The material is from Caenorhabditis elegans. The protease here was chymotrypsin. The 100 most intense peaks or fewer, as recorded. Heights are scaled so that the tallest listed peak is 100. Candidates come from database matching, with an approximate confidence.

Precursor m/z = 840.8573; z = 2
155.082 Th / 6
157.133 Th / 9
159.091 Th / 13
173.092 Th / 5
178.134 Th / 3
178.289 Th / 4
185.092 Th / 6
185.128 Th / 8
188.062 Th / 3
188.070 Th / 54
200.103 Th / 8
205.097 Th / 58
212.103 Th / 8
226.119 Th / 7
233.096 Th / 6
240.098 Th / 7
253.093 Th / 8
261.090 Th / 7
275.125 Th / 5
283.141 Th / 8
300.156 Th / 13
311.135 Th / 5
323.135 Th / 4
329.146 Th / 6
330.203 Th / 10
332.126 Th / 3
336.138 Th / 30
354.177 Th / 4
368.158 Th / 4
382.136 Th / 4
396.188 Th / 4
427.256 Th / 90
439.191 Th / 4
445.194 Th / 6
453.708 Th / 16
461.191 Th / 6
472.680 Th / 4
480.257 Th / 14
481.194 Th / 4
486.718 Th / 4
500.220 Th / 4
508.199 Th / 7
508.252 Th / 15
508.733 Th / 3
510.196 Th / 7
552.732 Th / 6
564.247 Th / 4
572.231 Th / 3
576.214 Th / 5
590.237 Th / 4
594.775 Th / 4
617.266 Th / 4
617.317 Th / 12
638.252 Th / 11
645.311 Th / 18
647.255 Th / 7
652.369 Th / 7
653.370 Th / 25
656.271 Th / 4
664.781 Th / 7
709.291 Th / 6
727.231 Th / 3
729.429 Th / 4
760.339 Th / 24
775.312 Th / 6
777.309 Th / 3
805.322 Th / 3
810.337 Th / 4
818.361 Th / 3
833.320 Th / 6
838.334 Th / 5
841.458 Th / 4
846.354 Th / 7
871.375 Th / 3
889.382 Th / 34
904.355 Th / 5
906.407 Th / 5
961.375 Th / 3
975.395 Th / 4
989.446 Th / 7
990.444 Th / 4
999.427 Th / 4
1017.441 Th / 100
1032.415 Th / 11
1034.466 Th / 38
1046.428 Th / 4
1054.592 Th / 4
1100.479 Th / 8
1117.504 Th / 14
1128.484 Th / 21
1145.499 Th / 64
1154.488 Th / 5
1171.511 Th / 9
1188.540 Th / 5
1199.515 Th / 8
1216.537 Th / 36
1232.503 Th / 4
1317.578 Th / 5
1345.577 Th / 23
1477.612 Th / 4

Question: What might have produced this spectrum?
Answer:
- LADAHHDEQQAEMW	confident, 99%

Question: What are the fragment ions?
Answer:
- a2, 157.133
- immonium W, 159.091
- b2, 185.128
- internal QA, 200.103
- y1, 205.097
- internal EM-CO, 233.096
- internal HD, 253.093
- internal EM, 261.090
- internal HH, 275.125
- b3, 300.156
- internal QAE-H2O, 311.135
- internal QAE, 329.146
- internal AEM, 332.126
- y2, 336.138
- internal HDE, 382.136
- b8^2, 445.194
- internal DAHH, 461.191
- a5, 480.257
- b9-H2O^2, 500.220
- b5, 508.252
- internal HDEQ, 510.196
- b10-H2O^2, 564.247
- a6, 617.317
- b6, 645.311
- y5-NH3, 647.255
- b12-NH3^2, 664.781
- b7, 760.339
- y6-NH3, 775.312
- b8-H2O, 871.375
- b8, 889.382
- y7-NH3, 904.355
- a9, 989.446
- a9 13C, 990.444
- b9-H2O, 999.427
- b9, 1017.441
- a10, 1117.504
- b10, 1145.499
- a11, 1188.540
- b11-NH3, 1199.515
- b11, 1216.537
- a12, 1317.578
- b12, 1345.577

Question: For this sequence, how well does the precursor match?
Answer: Referenced to the computed m/z of 840.8572, the error is +0.1 ppm.